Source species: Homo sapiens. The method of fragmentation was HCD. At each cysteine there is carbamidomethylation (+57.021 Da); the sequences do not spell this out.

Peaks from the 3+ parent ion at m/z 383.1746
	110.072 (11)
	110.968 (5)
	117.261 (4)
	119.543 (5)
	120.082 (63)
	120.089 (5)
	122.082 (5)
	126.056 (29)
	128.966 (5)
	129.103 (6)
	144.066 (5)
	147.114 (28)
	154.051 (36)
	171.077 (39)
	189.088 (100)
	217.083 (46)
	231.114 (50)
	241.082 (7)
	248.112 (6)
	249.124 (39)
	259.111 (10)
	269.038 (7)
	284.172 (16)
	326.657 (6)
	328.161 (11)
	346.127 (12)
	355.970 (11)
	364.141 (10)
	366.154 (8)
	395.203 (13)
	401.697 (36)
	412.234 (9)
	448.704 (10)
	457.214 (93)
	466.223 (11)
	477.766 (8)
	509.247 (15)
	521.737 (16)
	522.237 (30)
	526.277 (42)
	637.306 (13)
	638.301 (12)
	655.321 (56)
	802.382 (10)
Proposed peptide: SEEFENQHK - 99%
Monoisotopic mass: 1146.4942 Da; Cleavages seen: 7 of 8; Order taken from the database: S1-E2
Explained peaks: 189.088 is a2, 457.214 is y7-H2O++, 120.082 is imm(F), 655.321 is y5, 217.083 is b2, 526.277 is y4, 401.697 is y6++, 147.114 is y1, 284.172 is y2, 521.737 is y8-H2O++, 509.247 is y4-NH3, 637.306 is y5-H2O, 395.203 is y3-NH3, 346.127 is b3, 638.301 is y5-NH3, 466.223 is y7++, 110.072 is imm(H), 328.161 is y5++, 802.382 is y6, 412.234 is y3, 129.103 is y1-H2O